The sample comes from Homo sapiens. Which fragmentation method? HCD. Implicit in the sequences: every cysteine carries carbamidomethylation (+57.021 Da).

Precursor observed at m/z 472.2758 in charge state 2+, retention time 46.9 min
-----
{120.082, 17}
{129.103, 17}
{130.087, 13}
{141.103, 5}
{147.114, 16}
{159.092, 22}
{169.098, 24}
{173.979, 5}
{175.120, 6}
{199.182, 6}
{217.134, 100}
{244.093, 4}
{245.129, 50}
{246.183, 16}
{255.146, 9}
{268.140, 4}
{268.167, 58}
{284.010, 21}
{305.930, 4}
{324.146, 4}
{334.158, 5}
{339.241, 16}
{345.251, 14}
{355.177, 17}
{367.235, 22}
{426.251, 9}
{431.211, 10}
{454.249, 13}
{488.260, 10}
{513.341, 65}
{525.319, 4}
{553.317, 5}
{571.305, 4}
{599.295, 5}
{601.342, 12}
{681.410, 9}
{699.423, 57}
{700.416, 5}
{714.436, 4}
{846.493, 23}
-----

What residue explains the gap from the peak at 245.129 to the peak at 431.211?
Here the gap is 186.082, a match for tryptophan (W) with its residue mass of 186.079.

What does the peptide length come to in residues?
Residue count: 8.

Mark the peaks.
y1 at 147.114 | y2 at 246.183 | y3 at 345.251 | y5 at 513.341 | y6 at 699.423 | y7 at 846.493 | b2 at 245.129 | b3 at 431.211 | b5 at 599.295 | y1-18 at 129.103 | y1-17 at 130.087 | a2 at 217.134 | a5 at 571.305 | internal PA-28 at 141.103 | internal PA at 169.098 | internal PAV at 268.167 | internal FW at 334.158 | internal WPA at 355.177 | internal PAVV at 367.235 | internal WPAV at 454.249 | immonium F at 120.082 | immonium W at 159.092

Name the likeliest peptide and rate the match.
PFWPAVVK - confident